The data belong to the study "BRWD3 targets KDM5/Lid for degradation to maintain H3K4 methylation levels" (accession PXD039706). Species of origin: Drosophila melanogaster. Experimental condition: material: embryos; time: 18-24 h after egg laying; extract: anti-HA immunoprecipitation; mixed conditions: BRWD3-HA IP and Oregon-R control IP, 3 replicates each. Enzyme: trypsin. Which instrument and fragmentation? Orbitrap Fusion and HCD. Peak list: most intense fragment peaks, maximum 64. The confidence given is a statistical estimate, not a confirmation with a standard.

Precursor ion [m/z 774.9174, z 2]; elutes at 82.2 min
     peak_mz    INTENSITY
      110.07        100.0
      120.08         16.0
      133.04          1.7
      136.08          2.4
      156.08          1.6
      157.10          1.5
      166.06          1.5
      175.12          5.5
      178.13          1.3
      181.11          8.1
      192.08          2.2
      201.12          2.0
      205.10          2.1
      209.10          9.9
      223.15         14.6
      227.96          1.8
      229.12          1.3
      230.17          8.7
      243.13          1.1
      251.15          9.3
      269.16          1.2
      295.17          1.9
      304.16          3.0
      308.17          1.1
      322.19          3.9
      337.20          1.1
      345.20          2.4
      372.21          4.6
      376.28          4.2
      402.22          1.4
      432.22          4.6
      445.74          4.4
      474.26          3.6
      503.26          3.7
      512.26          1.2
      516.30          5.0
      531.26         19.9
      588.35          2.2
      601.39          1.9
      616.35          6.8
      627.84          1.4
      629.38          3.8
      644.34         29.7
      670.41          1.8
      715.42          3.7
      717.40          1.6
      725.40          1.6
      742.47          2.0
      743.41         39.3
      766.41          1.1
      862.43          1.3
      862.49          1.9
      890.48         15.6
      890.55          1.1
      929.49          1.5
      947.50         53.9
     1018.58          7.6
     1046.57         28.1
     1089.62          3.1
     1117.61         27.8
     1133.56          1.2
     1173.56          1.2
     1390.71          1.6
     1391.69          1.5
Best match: (+229.16)-DGEIVFGVAHIY 0.99
Modified residues: a TMT 6/10/11-plex tag on the N-terminus; Formula: C70[13C]4H110N15[15N]O20; Monoisotopic mass: 1547.8187 Da; Precursor error: +1.0 ppm; Share of listed intensity explained: 87%; Source protein: Small ribosomal subunit protein uS11A (RpS14a, C0HKA0); Location: 23-34; Protein's organism: Drosophila melanogaster; Observed mass: 1547.820 Da; Cleavage: one end was not made by the enzyme; Stretches of unproven order: I11-Y12
Peak annotations:
  295.17 y2
  432.22 y3
  503.26 y4
  1018.58 y9
  345.20 b1
  402.22 b2
  531.26 b3
  644.34 b4
  743.41 b5
  890.48 b6
  947.50 b7
  1046.57 b8
  1117.61 b9
  627.84 b10++
  725.40 b5-H2O
  929.49 b7-H2O
  616.35 a4
  715.42 a5
  862.49 a6
  1089.62 a9
  766.41 prec-NH3++
  157.10 internal-GV
  181.11 internal-AH-CO
  205.10 internal-FG
  209.10 internal-AH
  223.15 internal-HI-CO
  243.13 internal-EI
  251.15 internal-HI
  304.16 internal-VFG
  308.17 internal-VAH
  322.19 internal-AHI
  110.07 immonium H
  120.08 immonium F
  136.08 immonium Y
  230.17 whole tag